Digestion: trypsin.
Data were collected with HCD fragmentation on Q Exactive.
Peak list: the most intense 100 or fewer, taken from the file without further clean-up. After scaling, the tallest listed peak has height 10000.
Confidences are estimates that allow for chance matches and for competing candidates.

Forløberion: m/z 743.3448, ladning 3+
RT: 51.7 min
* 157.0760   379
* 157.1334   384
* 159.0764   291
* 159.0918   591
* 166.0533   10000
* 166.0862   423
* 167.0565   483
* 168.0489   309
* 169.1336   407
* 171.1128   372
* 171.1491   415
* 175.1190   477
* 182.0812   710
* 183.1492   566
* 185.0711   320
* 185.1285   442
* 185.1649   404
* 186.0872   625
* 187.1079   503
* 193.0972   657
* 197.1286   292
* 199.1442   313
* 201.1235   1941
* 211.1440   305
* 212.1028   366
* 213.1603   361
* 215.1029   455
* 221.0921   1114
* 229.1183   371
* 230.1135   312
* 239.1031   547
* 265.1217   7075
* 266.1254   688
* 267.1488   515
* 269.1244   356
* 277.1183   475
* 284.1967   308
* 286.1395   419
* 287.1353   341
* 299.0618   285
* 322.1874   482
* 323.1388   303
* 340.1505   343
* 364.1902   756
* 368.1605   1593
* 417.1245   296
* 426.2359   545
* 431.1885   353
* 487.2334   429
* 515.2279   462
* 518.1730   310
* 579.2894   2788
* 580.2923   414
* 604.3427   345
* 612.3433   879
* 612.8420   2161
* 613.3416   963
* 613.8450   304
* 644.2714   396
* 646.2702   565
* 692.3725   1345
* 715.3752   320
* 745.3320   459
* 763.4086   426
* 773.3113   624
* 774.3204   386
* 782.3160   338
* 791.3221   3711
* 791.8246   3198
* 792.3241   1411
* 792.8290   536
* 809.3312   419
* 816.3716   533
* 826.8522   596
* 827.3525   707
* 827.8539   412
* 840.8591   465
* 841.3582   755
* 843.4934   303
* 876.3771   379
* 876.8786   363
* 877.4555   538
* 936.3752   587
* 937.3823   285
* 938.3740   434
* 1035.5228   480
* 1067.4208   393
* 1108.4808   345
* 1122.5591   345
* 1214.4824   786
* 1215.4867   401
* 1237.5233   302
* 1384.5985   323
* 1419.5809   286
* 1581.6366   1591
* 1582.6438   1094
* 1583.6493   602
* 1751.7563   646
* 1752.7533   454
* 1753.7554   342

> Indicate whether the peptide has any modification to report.
Affirmative: oxidation on M19.

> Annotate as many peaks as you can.
166.0533 is y1+, 265.1217 is y2+, 364.1902 is y3+, 221.0921 is b2+, 368.1605 is b3+, 515.2279 is b4+, 644.2714 is b5+, 773.3113 is b6+, 936.3752 is b7+, 1581.6366 is b13+, 791.3221 is b13++, 840.8591 is b14++, 1751.7563 is b15+, 876.3771 is b15++, 201.1235 is y2-CH4SO+, 782.3160 is b13-H2O++, 193.0972 is a2+, 487.2334 is a4+, 157.1334 is AI-CO internal, 171.1128 is VA internal, 171.1491 is VV-CO internal, 185.1285 is AI internal, 185.1649 is IV-CO internal, 187.1079 is DV-CO internal, 199.1442 is VV internal, 213.1603 is IV internal, 215.1029 is DV internal, 277.1183 is FE internal, 284.1967 is VAI internal, 286.1395 is ADV internal, 417.1245 is DDAD internal, 167.0565 is y1+ isotope, 266.1254 is y2+ isotope, 774.3204 is b6+ isotope, 791.8246 is b13++ isotope, 792.3241 is b13++ 2nd isotope, 792.8290 is b13++ 3rd isotope, 841.3582 is b14++ isotope, 876.8786 is b15++ isotope, 937.3823 is b7+ isotope, 1582.6438 is b13+ isotope, 1583.6493 is b13+ 2nd isotope, 1752.7533 is b15+ isotope, 1753.7554 is b15+ 2nd isotope

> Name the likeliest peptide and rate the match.
1) YGFFEEYKTDDADVAIVVM[+15.9949] (very strong)

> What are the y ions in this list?
y1, y2 and y3.

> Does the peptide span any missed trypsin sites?
1 left uncut: after K8.

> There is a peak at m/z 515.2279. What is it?
m/z 515.2279 is assigned as b4+, that is, the first 4 residues (YGFF), charge 1+.

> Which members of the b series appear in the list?
b2, b3, b4, b5, b6, b7, b13, b14 and b15.